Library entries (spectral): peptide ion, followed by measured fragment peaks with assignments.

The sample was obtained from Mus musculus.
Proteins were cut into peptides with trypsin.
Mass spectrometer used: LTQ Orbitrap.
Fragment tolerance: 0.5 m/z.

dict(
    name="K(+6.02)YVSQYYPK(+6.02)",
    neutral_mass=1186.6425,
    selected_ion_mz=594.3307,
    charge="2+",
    m_z=np.array([232.26,250.16,280.31,281.19,288.22,304.07,345.44,361.32,375.48,379.06,390.63,399.08,405.32,413.25,419.42,421.29,435.57,446.40,448.35,464.29,466.58,472.09,476.25,477.23,478.34,484.36,485.42,488.40,492.13,499.17,502.35,503.32,504.33,507.44,519.40,520.43,521.44,522.50,534.58,535.57,546.38,547.25,548.64,549.60,552.23,554.09,554.89,556.19,557.29,558.05,562.48,563.42,564.25,565.20,566.93,569.37,570.07,571.05,575.46,576.30,577.19,579.17,580.48,581.63,582.79,584.69,585.58,643.81,645.33,666.59,672.49,687.42,691.15,692.45,702.89,704.12,711.32,718.48,722.54,724.24,747.86,758.17,759.03,775.46,790.47,791.29,821.91,825.64,851.48,889.34,890.35,921.37,937.28,938.36,999.33,1052.42,1053.33,1073.55,1086.69,1087.66]),
    RelativeIntensity=np.array([32,35,33,36,34,30,51,26,29,57,82,27,42,38,25,31,27,42,36,39,28,40,51,33,31,51,52,39,45,39,99,56,36,30,54,123,747,199,37,31,68,56,210,77,41,52,26,54,860,579,31,134,48,43,57,57,131,56,724,496,132,48,93,220,54,999,505,53,29,42,74,36,38,29,34,27,32,35,45,25,40,34,39,32,35,140,35,25,28,63,217,29,57,180,27,162,514,28,30,36]),
    label=["","y2","","","","","","","","","","","","y3","","","","","","","","","","","","","","","","","","","","","","","","","","","","","","","","","","","","","","","","","","","","","","","","","","","","","","","","","","","","","","","","","","","","","","","","y6","","","","","y7","b7-NH3","","b7","","","y8","","",""]
)
ID confidence: 0.99

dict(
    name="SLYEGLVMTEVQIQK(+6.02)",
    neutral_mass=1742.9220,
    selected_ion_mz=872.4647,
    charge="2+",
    m_z=np.array([394.34,504.33,505.36,522.32,523.33,532.16,533.03,621.42,622.66,645.32,663.38,664.45,682.30,744.33,748.35,750.48,751.60,762.39,763.33,763.97,771.65,772.87,787.77,806.16,807.90,816.27,818.64,819.97,820.77,829.48,830.43,833.79,834.64,837.41,838.44,841.29,842.08,847.02,849.75,850.87,851.65,852.59,854.45,855.37,856.39,858.59,863.39,864.13,875.22,893.43,894.54,907.01,943.91,949.97,964.63,965.64,976.54,981.97,982.62,983.70,987.18,992.85,994.61,1016.84,1041.13,1054.63,1055.41,1063.60,1064.55,1079.49,1081.60,1082.48,1086.89,1087.94,1088.62,1105.39,1106.58,1120.07,1123.51,1124.49,1186.53,1194.72,1204.61,1205.72,1221.83,1222.47,1223.48,1234.95,1251.75,1252.65,1309.96,1350.56,1351.63,1445.79,1463.19,1463.97,1464.68,1573.98,1591.64,1592.66]),
    RelativeIntensity=np.array([167,97,173,403,59,91,68,274,75,330,120,47,65,287,48,360,65,495,107,59,87,271,61,116,54,70,65,113,172,127,101,53,59,999,87,70,50,60,133,248,500,76,186,232,87,50,88,248,45,172,60,63,84,52,169,65,131,104,635,251,125,57,120,48,52,145,83,56,119,71,373,130,68,466,61,110,144,46,170,66,47,66,191,77,60,482,279,57,90,73,63,425,199,56,99,318,144,49,363,218]),
    label=["y3","y4-H2O","y4-NH3","y4","y4 13C","b5-H2O","","y5","","b6-H2O","b6","b6 13C","","b7-H2O","","y6","y6 13C","b7","b7 13C","","","","","","","","","","","","","","","","","","","","","","y7","y7 13C","","","","","p-H2O++","","","b8","b8 13C","","","","","","b9-H2O","","y8","y8 13C","","","b9","","","","","y9-H2O","y9-NH3","","y9","y9 13C","","","","b10-H2O","","","b10","b10 13C","","y10","b11-H2O","b11-H2O 13C","","b11","b11 13C","","y11","y11 13C","","b12","b12 13C","b13-H2O","","b13","","","b14","b14 13C"]
)
ID confidence: 0.99

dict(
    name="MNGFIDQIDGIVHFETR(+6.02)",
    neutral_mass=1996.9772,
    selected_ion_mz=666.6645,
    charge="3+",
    m_z=np.array([282.24,285.31,405.23,408.34,432.37,433.28,470.04,482.98,497.66,509.83,531.78,540.68,551.88,557.29,558.66,561.10,561.86,575.22,577.97,579.86,583.79,594.79,595.55,596.81,602.55,603.44,605.96,611.42,614.77,615.75,618.50,623.93,630.06,635.03,637.20,638.43,644.42,645.03,645.92,646.86,648.40,649.38,651.34,652.31,655.13,657.47,658.26,678.51,682.65,689.15,695.02,696.61,697.66,718.02,718.74,726.44,727.10,729.14,733.28,759.33,766.87,768.48,774.03,775.03,775.73,777.48,783.23,785.33,786.09,787.47,790.72,794.76,795.73,802.24,803.09,809.09,812.96,823.60,839.66,840.47,843.53,847.79,848.65,850.02,854.60,877.02,877.83,885.15,886.23,893.96,916.79,921.46,925.38,926.61,933.83,934.71,964.53,1014.54,1072.48,1074.47]),
    RelativeIntensity=np.array([101,103,101,87,154,57,49,111,46,63,44,114,51,87,69,45,49,84,50,90,46,234,94,53,143,50,140,129,230,74,44,73,137,84,70,68,90,96,213,63,255,124,76,710,893,157,265,50,52,52,44,50,46,77,825,60,56,60,53,344,70,47,130,844,333,46,63,51,69,57,94,136,54,827,112,69,48,85,91,109,45,55,349,166,57,999,264,121,70,48,328,59,84,56,234,53,83,44,113,48]),
    label=["y2","","","","","","","y8++","","","","y9++","","","","","","","","","","","","y10++","","","","","","","","","","","","","","","","","","","","b12++","","","","","","","","","","","y12++","","","","","","","","","y13++","","","","","","","","","","","","","","","","","","","y14++","b15-H2O++","","y15++","","","","","","","","","y16++","","y8","","",""]
)
ID confidence: 0.99

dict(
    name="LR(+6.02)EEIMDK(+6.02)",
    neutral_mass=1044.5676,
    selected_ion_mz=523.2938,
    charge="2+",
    m_z=np.array([153.37,203.72,215.14,232.10,250.24,251.34,254.40,259.15,267.48,268.27,276.37,293.23,296.68,310.26,363.10,377.41,381.29,398.51,399.19,405.26,424.42,433.44,438.28,449.11,450.42,451.39,455.43,458.00,466.83,472.36,484.46,486.55,487.30,489.93,497.58,499.27,500.18,501.01,504.39,505.48,506.36,507.91,508.72,510.90,512.18,513.63,514.43,533.72,534.33,535.33,619.41,629.70,630.47,641.53,646.71,647.34,648.41,682.18,702.47,750.32,751.50,752.25,762.20,770.20,778.25,779.22,780.25,796.41,812.20,876.15,893.30,894.17,911.26,912.18]),
    RelativeIntensity=np.array([48,10,23,70,59,22,11,71,21,118,22,43,15,51,24,11,12,21,81,46,12,18,18,17,19,33,10,25,28,11,28,16,12,16,15,27,25,18,27,92,98,16,11,23,174,80,346,40,171,17,11,18,13,18,54,327,42,10,26,97,28,22,13,98,651,50,15,13,15,23,999,168,217,14]),
    label=["","","","","y2-H2O","","","b2-NH3","","y2","b2","","","","","","","","y3","b3","","","","","","","","","y7++","","","","","","","","","","","","a4","","","","y4","","p-H2O++","","b4","b4 13C","","","","","","b5","b5 13C","","","a6","","","","y6","b6","b6 13C","","","","","b7","b7 13C","",""]
)
ID confidence: 0.99

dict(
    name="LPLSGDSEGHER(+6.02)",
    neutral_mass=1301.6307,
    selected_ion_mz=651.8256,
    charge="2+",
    m_z=np.array([295.18,306.41,310.30,313.43,393.17,407.17,411.52,446.68,447.32,470.03,481.80,490.30,495.12,499.46,504.20,505.09,513.94,515.31,521.50,529.62,533.25,534.84,537.38,538.14,539.16,544.67,546.92,552.16,558.94,565.24,566.46,573.39,576.71,583.08,584.26,586.41,594.12,595.14,595.97,606.16,608.80,615.33,622.62,624.98,625.73,627.58,628.76,633.14,634.02,634.99,639.85,641.94,642.65,643.36,645.61,681.94,688.66,707.39,715.82,720.23,721.14,730.12,734.87,740.11,772.34,781.59,785.42,797.48,799.34,800.48,825.28,826.19,835.08,836.35,856.74,862.58,874.51,876.31,883.36,885.30,891.79,892.46,893.42,912.41,920.92,926.83,970.91,979.18,980.32,992.97,1005.81,1009.09,1012.45,1074.39,1092.40,1093.44,1121.53,1122.39,1123.43,1151.48]),
    RelativeIntensity=np.array([27,52,91,45,35,52,38,87,56,67,27,108,36,52,55,36,31,32,37,27,42,57,94,35,26,36,423,29,58,47,27,27,47,139,52,112,41,744,290,69,34,83,48,71,29,29,32,212,308,63,171,121,999,482,38,25,42,35,38,203,48,25,43,33,33,31,29,71,28,45,26,43,172,44,95,32,25,30,28,51,68,206,45,26,36,26,27,500,156,41,41,62,41,45,247,97,26,40,74,36]),
    label=["","","y2","","b4-H2O","","","y8++","","","","y9++","","","y4","","","","","","","","","","","","y10++","","","b6-H2O","","","","b6","b6 13C","y11-H2O++","","y11++","","","","y5-H2O","","","","","","y5","","","","","p-H2O++","","","","","","","y6","y6 13C","","","","","","","","b8","","","","y7","","","","","","","","","y8","y8 13C","","","","","y9","y9 13C","","","","","y10-H2O","y10","y10 13C","","b11","",""]
)
ID confidence: 0.99